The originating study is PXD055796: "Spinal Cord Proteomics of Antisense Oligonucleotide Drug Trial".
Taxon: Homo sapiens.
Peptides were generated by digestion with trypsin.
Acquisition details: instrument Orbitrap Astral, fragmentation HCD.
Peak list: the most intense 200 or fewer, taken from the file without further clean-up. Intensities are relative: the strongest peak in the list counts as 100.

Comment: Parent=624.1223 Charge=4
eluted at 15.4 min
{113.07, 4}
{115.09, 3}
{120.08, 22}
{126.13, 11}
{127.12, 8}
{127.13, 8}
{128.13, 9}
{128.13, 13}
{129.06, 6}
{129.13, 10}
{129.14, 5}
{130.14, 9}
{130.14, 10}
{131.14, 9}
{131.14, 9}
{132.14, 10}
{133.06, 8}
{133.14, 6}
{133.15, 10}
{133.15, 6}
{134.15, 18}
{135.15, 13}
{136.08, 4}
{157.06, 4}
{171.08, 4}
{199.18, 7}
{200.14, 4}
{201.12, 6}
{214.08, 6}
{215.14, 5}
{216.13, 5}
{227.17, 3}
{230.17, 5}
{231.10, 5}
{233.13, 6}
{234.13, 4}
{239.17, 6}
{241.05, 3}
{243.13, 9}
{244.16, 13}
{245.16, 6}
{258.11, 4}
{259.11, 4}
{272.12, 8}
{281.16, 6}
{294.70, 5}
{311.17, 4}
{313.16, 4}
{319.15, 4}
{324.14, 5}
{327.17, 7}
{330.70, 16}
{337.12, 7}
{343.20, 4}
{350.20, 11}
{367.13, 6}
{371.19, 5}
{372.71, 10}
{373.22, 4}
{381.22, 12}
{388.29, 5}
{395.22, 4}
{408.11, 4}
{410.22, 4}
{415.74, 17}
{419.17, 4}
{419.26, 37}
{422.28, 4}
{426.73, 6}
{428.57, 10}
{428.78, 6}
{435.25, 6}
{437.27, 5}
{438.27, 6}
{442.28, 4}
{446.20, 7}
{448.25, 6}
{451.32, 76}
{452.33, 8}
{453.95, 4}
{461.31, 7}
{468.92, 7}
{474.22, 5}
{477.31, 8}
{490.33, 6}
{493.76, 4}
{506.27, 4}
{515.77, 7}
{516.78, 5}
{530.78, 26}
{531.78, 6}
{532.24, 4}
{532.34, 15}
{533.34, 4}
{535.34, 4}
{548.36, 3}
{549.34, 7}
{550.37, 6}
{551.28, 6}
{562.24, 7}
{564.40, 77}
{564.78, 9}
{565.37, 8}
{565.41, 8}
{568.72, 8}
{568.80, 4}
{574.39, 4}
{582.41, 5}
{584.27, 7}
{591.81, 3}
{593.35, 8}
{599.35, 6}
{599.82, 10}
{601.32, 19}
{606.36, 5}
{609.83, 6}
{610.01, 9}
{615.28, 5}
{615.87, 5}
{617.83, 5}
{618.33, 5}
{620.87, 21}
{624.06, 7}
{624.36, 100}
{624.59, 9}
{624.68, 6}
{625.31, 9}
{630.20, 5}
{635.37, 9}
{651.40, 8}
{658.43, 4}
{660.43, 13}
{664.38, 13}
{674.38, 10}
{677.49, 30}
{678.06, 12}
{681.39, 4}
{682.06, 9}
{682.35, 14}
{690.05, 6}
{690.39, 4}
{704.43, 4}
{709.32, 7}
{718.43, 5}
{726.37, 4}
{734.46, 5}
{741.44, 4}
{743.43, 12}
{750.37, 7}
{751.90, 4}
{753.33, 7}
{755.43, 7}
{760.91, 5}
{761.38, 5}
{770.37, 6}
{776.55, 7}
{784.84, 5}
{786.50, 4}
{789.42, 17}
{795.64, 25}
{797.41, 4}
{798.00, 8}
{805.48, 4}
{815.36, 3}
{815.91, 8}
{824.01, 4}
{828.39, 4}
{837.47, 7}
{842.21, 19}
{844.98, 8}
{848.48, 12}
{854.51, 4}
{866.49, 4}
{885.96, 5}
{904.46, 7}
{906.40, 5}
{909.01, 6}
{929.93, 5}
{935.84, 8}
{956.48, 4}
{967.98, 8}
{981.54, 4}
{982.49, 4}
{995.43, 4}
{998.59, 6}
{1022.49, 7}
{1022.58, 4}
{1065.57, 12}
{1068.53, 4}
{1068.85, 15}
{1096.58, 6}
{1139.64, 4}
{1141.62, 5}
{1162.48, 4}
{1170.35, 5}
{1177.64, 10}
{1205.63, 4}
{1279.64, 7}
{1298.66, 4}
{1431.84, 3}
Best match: (tmtpro)-NLQTSTEVGLIEQVLLK(tmtpro)
How sure: 0.99
Calculated monoisotopic mass: 2492.4711 Da
Precursor error: -4.4 ppm
Bonds covered: 7 of 16
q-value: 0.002
Protein match: Neurobeachin (NBEA, Q8NFP9)
Position in protein: 150-166
Organism: Homo sapiens
Neutral mass: 2492.460 Da
Residues whose order the peaks leave open: N1-L2, Q3-S5, T6-V8, G9-Q13
Fragment annotation:
451.32 → y1
564.40 → y2
677.49 → y3
776.55 → y4
532.34 → b2
848.48 → b5
1177.64 → b8
743.43 → b4-H2O
371.19 → IEQ internal
419.17 → TSTE internal
126.13 → reporter ion
127.12 → reporter ion
127.13 → reporter ion
128.13 → reporter ion
128.13 → reporter ion
129.13 → reporter ion
129.14 → reporter ion
130.14 → reporter ion
130.14 → reporter ion
131.14 → reporter ion
131.14 → reporter ion
132.14 → reporter ion
133.14 → reporter ion
133.15 → reporter ion
133.15 → reporter ion
134.15 → reporter ion
135.15 → reporter ion
533.34 → b2 13C
565.41 → y2 13C